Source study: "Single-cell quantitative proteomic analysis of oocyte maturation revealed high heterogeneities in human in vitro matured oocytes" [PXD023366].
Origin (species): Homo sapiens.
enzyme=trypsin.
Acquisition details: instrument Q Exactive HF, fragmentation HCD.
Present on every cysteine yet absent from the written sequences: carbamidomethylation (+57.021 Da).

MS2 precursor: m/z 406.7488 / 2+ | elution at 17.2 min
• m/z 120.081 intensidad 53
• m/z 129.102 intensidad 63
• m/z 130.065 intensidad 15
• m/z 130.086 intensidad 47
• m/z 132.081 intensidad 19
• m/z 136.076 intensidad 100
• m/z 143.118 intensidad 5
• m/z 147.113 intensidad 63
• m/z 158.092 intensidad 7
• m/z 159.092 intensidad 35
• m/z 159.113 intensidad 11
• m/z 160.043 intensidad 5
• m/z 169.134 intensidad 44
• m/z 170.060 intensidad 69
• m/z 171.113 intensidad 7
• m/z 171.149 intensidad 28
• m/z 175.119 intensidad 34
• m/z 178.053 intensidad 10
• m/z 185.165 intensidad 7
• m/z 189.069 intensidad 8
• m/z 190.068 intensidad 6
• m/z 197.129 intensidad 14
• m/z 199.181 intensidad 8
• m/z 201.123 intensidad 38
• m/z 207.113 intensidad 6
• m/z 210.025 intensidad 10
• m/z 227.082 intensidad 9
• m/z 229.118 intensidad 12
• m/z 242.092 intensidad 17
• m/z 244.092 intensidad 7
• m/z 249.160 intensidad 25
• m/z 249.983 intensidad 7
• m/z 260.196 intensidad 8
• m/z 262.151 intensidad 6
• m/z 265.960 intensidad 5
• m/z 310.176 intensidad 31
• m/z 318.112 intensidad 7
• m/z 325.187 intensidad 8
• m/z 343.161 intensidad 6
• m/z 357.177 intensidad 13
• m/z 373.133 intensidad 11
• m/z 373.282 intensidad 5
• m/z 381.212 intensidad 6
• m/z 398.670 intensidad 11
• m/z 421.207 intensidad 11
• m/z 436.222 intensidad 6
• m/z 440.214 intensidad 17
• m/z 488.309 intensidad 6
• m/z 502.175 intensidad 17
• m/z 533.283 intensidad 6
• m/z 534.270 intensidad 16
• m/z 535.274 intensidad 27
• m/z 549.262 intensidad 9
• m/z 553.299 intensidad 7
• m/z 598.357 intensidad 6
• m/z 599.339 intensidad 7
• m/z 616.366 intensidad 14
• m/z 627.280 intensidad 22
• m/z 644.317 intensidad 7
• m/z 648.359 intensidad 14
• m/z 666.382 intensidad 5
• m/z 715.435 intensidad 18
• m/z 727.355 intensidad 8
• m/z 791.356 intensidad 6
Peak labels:
147.113	y(1) +K
260.196	y(2) +I
373.282	y(3) +L
488.309	y(4) +D
616.366	y(5) +Q
715.435	y(6) +V
197.129	b(2) +PV
325.187	b(3) +Q
440.214	b(4) +D
553.299	b(5) +L
666.382	b(6) +I
129.102	y(1)-H2O
130.086	y(1)-NH3
598.357	y(5)-H2O
599.339	y(5)-NH3
169.134	a(2)
343.161	internal VQD
357.177	internal QDL
Rank 1: PVQDLIK, 0.90
Mods: none; Elemental formula: C37H65N9O11; Theoretical neutral mass: 811.4804 Da; Matched intensity: 31%; Precursor neutral mass: 811.483 Da; Order taken from the database: none